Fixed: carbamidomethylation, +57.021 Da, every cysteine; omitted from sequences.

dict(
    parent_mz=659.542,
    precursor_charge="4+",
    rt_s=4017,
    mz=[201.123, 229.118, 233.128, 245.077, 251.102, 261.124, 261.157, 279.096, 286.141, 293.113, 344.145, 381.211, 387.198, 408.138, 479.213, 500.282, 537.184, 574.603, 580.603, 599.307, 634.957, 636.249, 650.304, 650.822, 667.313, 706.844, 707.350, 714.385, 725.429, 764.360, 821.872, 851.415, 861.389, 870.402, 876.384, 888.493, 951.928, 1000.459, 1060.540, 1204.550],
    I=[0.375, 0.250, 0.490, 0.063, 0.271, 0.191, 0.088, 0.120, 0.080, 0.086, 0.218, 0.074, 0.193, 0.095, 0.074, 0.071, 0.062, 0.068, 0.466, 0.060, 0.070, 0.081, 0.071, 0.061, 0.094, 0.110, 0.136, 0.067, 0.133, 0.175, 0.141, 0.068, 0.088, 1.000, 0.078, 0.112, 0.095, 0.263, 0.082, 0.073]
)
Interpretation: VEDYEPYPDDGTGHGDYPKLPDR
Reliability: 99%
Mods: none
Formula: C116H163N29O42
Bond coverage: 14 of 22
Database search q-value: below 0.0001
Source protein: NADH dehydrogenase [ubiquinone] 1 beta subcomplex subunit 8, mitochondrial (Ndufb8, A0A8C2LC04)
Residues: 59-81
Observed mass: 2634.139 Da
Peaks accounted for: a2 at 201.123 | b2 at 229.118 | PY-CO internal at 233.128 | ED internal at 245.077 | DY-CO internal at 251.102 | PY internal at 261.124 | DY internal at 279.096 | YE internal at 293.113 | b3 at 344.145 | y3 at 387.198 | EDY internal at 408.138 | y4 at 500.282 | EDYE internal at 537.184 | y16+++ at 580.603 | y10++ at 599.307 | y17+++ at 634.957 | b5 at 636.249 | y18+++ at 667.313 | y13++ at 706.844 | y13++ M+1 at 707.350 | y6 at 725.429 | y14++ at 764.360 | y15++ at 821.872 | y16-H2O++ at 861.389 | y16++ at 870.402 | y7 at 888.493 | y17++ at 951.928 | y18++ at 1000.459 | y9 at 1060.540

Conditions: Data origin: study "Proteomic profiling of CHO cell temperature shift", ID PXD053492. Taxon: Cricetulus griseus. Recorded for this sample: strain: CHO-K1 (monoclonal antibody producing); material: cells; medium: SFM-II; treatment: 37 °C (no shift). Protease for the digest: trypsin. How were the spectra acquired? On Orbitrap Eclipse, using HCD.